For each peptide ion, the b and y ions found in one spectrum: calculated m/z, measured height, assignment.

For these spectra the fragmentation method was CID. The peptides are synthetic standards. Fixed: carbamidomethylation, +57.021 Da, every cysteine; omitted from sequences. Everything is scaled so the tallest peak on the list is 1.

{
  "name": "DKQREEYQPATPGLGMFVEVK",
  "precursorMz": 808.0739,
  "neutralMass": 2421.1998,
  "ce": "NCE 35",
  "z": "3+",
  "data": [[246.181,0.020,"y2"],[375.224,0.010,"y3"],[461.757,0.010,"y8^2+"],[474.292,0.020,"y4"],[475.222,0.030,"b7^2+"],[490.268,0.010,"y9^2+"],[528.289,0.030,"b4"],[538.794,0.140,"y10^2+"],[539.252,0.410,"b8^2+"],[587.778,0.070,"b9^2+"],[589.318,0.070,"y11^2+"],[621.361,0.050,"y5"],[623.297,0.290,"b10^2+"],[624.836,0.060,"y12^2+"],[657.331,0.050,"b5"],[673.820,0.840,"b11^2+"],[722.347,0.050,"b12^2+"],[737.392,0.030,"y14^2+"],[750.857,0.100,"b13^2+"],[752.401,0.060,"y6"],[786.374,0.110,"b6"],[818.924,0.010,"y15^2+"],[835.910,0.030,"b15^2+"],[883.445,0.010,"y16^2+"],[901.431,0.040,"b16^2+"],[922.507,0.050,"y8"],[947.966,0.010,"y17^2+"],[949.437,0.080,"b7"],[974.965,0.030,"b17^2+"],[979.528,0.110,"y9"],[1024.499,0.050,"b18^2+"],[1026.017,0.030,"y18^2+"],[1076.581,0.940,"y10"],[1077.496,1.000,"b8"],[1089.020,0.150,"b19^2+"],[1090.046,0.110,"y19^2+"],[1138.554,0.060,"b20^2+"],[1174.549,0.010,"b9"],[1177.629,0.200,"y11"],[1245.586,0.040,"b10"],[1248.666,0.030,"y12"],[1345.718,0.170,"y13"],[1346.634,0.200,"b11"]]
}

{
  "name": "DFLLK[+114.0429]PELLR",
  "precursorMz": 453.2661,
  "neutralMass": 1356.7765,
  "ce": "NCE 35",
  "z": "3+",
  "data": [[175.119,0.020,"y1"],[263.103,0.260,"b2"],[288.203,0.020,"y2"],[314.195,1.000,"y5^2+"],[366.208,0.340,"b5^2+"],[376.187,0.230,"b3"],[401.287,0.050,"y3"],[414.734,0.010,"b6^2+"],[435.264,0.450,"y6^2+"],[479.256,0.010,"b7^2+"],[489.271,0.160,"b4"],[491.806,0.720,"y7^2+"],[530.330,0.030,"y4"],[548.348,0.820,"y8^2+"],[627.382,0.460,"y5"],[731.409,0.240,"b5"],[869.520,0.020,"y6"],[982.604,0.020,"y7"]]
}

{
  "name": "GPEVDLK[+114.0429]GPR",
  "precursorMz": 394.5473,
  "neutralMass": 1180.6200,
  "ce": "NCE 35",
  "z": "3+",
  "data": [[155.081,0.080,"b2"],[175.119,0.020,"y1"],[272.172,0.130,"y2"],[284.124,0.110,"b3"],[286.169,0.480,"y4^2+"],[329.193,1.000,"y3"],[342.711,0.690,"y5^2+"],[383.193,0.190,"b4"],[400.225,0.030,"y6^2+"],[427.224,0.170,"b7^2+"],[449.759,0.180,"y7^2+"],[455.735,0.020,"b8^2+"],[498.219,0.200,"b5"],[514.280,0.190,"y8^2+"],[562.807,0.020,"y9^2+"],[571.331,0.100,"y4"],[611.304,0.110,"b6"],[799.442,0.010,"y6"]]
}

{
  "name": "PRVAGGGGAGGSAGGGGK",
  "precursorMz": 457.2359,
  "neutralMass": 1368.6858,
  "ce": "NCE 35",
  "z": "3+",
  "data": [[147.113,0.022,"y1"],[204.134,0.011,"y2"],[254.161,0.022,"b2"],[261.156,0.011,"y3"],[267.138,0.044,"y7^2+"],[295.648,0.022,"y8^2+"],[298.169,0.022,"b7^2+"],[318.177,0.066,"y4"],[324.159,0.110,"y9^2+"],[326.680,0.154,"b8^2+"],[353.230,0.088,"b3"],[359.678,0.099,"y10^2+"],[362.198,1.000,"b9^2+"],[375.199,0.264,"y5"],[388.188,0.033,"y11^2+"],[390.709,0.417,"b10^2+"],[416.699,0.022,"y12^2+"],[419.220,0.143,"b11^2+"],[424.267,0.110,"b4"],[445.210,0.231,"y13^2+"],[446.236,0.341,"y6"],[473.720,0.033,"y14^2+"],[481.288,0.055,"b5"],[498.254,0.231,"b13^2+"],[509.239,0.011,"y15^2+"],[526.765,0.033,"b14^2+"],[533.268,0.176,"y7"],[538.310,0.044,"b6"],[555.276,0.033,"b15^2+"],[558.773,0.044,"y16^2+"],[583.787,0.066,"b16^2+"],[590.289,0.341,"y8"],[595.331,0.110,"b7"],[612.297,0.022,"b17^2+"],[636.824,0.275,"y17^2+"],[647.311,0.868,"y9"],[652.353,0.264,"b8"],[718.348,0.033,"y10"],[723.390,0.220,"b9"],[837.433,0.022,"b11"]]
}

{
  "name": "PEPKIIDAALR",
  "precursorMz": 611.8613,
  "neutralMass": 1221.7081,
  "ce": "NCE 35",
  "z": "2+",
  "data": [[227.103,0.050,"b2"],[339.713,0.040,"b6^2+"],[430.277,0.150,"y4"],[450.287,0.040,"y8^2+"],[452.250,0.030,"b4"],[498.814,1.000,"y9^2+"],[545.304,0.060,"y5"],[565.334,0.040,"b5"],[658.388,0.150,"y6"],[678.419,0.020,"b6"],[771.472,0.230,"y7"],[793.445,0.080,"b7"],[899.567,0.020,"y8"],[996.620,0.280,"y9"]]
}

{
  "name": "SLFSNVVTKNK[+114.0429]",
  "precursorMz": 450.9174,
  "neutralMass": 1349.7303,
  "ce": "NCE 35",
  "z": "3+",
  "data": [[201.123,0.100,"b2"],[261.156,0.020,"y1"],[302.674,0.030,"y4^2+"],[348.192,0.010,"b3"],[352.208,0.030,"y5^2+"],[375.199,0.010,"y2"],[435.224,0.010,"b4"],[502.280,0.070,"y8^2+"],[503.294,0.020,"y3"],[545.798,0.010,"b10^2+"],[549.267,0.020,"b5"],[575.814,1.000,"y9^2+"],[604.341,0.100,"y4"],[648.335,0.050,"b6"],[703.410,0.020,"y5"]]
}

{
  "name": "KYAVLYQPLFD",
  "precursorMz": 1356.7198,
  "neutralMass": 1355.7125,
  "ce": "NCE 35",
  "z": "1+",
  "data": [[462.271,0.020,"b4"],[491.250,0.090,"y4"],[575.355,0.120,"b5"],[619.309,0.050,"y5"],[738.419,0.210,"b6"],[782.372,0.010,"y6"],[866.477,1.000,"b7"],[895.456,0.020,"y7"],[963.530,0.040,"b8"],[994.524,0.020,"y8"],[1065.562,0.010,"y9"],[1076.614,0.250,"b9"],[1223.682,0.820,"b10"],[1228.625,0.030,"y10"]]
}

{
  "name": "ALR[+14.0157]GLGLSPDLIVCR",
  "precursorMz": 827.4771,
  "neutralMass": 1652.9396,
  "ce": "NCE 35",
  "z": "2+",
  "data": [[335.150,0.020,"y2"],[355.245,0.030,"b3"],[412.267,0.010,"b4"],[434.218,0.040,"y3"],[480.253,0.020,"y8^2+"],[497.788,0.030,"b10^2+"],[525.351,0.020,"b5"],[547.302,0.040,"y4"],[554.330,0.040,"b11^2+"],[565.305,0.020,"y10^2+"],[582.372,0.020,"b6"],[610.872,0.020,"b12^2+"],[621.847,0.010,"y11^2+"],[650.358,0.020,"y12^2+"],[660.386,1.000,"y5"],[695.456,0.040,"b7"],[735.417,0.030,"y13^2+"],[740.421,0.010,"b14^2+"],[775.413,0.040,"y6"],[782.488,0.190,"b8"],[791.958,0.020,"y14^2+"],[872.466,0.140,"y7"],[959.498,0.150,"y8"],[994.568,0.940,"b10"],[1072.582,0.050,"y9"],[1107.652,0.070,"b11"],[1129.603,0.160,"y10"],[1220.736,0.110,"b12"],[1242.688,0.060,"y11"],[1299.709,0.190,"y12"],[1319.805,0.070,"b13"],[1479.835,0.040,"b14"]]
}

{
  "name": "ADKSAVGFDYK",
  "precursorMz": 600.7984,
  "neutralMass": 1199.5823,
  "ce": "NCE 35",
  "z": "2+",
  "data": [[310.176,0.700,"y2"],[315.166,0.060,"b3"],[402.198,0.080,"b4"],[425.203,0.060,"y3"],[473.235,0.090,"b5"],[507.766,0.600,"y9^2+"],[565.280,0.100,"y10^2+"],[572.304,0.280,"b6"],[629.293,0.430,"y5"],[728.361,0.240,"y6"],[776.394,0.060,"b8"],[799.398,0.290,"y7"],[886.430,0.630,"y8"],[891.421,1.000,"b9"],[1014.525,0.030,"y9"],[1054.484,0.080,"b10"]]
}

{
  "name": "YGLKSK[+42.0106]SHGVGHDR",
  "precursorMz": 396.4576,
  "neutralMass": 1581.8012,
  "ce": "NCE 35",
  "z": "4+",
  "data": [[175.119,0.040,"y1"],[214.106,0.020,"y3^2+"],[221.092,0.040,"b2"],[242.617,0.020,"y4^2+"],[259.797,0.020,"y7^3+"],[290.146,0.050,"y2"],[320.662,0.050,"y6^2+"],[334.176,0.010,"b3"],[374.520,0.080,"y10^3+"],[389.191,0.050,"y7^2+"],[417.218,0.130,"y11^3+"],[431.895,0.030,"b12^3+"],[432.707,0.050,"y8^2+"],[454.913,0.220,"y12^3+"],[462.271,0.010,"b4"],[470.237,0.030,"b13^3+"],[472.253,0.020,"b8^2+"],[473.920,1.000,"y13^3+"],[484.226,0.060,"y4"],[500.764,0.030,"b9^2+"],[517.760,0.010,"y9^2+"],[561.276,0.120,"y10^2+"],[578.809,0.030,"b11^2+"],[583.295,0.010,"y5"],[625.323,0.040,"y11^2+"],[640.316,0.020,"y6"]]
}

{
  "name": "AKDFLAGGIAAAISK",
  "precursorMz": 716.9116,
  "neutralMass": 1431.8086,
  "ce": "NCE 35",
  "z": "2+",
  "data": [[234.145,0.060,"y2"],[315.166,0.070,"b3"],[347.229,0.050,"y3"],[418.266,0.070,"y4"],[462.235,0.070,"b4"],[486.298,0.020,"y11^2+"],[489.303,0.080,"y5"],[560.340,0.160,"y6"],[575.319,0.240,"b5"],[646.356,0.300,"b6"],[673.424,0.070,"y7"],[681.393,0.050,"y14^2+"],[703.377,0.050,"b7"],[730.446,0.150,"y8"],[760.399,0.040,"b8"],[787.467,0.840,"y9"],[858.504,1.000,"y10"],[873.483,0.130,"b9"],[944.520,0.080,"b10"],[971.588,0.350,"y11"],[1015.557,0.080,"b11"],[1086.594,0.100,"b12"],[1118.657,0.210,"y12"],[1199.678,0.200,"b13"],[1233.684,0.340,"y13"],[1286.710,0.050,"b14"]]
}

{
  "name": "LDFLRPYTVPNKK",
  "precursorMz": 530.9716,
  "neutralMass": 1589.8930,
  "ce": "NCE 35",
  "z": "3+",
  "data": [[229.118,0.120,"b2"],[243.655,0.050,"y4^2+"],[275.208,0.020,"y2"],[323.190,0.020,"b5^2+"],[343.713,0.010,"y6^2+"],[371.716,0.010,"b6^2+"],[376.187,0.040,"b3"],[389.251,0.020,"y3"],[425.245,0.020,"y7^2+"],[453.248,0.030,"b7^2+"],[473.771,0.080,"y8^2+"],[486.303,0.420,"y4"],[489.271,0.030,"b4"],[503.771,0.150,"b8^2+"],[551.822,0.140,"y9^2+"],[553.306,0.100,"b9^2+"],[585.372,0.050,"y5"],[608.364,0.190,"y10^2+"],[645.372,0.060,"b5"],[681.898,1.000,"y11^2+"],[686.420,0.030,"y6"],[722.901,0.030,"b12^2+"],[739.412,0.640,"y12^2+"],[946.536,0.020,"y8"],[1006.536,0.040,"b8"],[1105.604,0.020,"b9"]]
}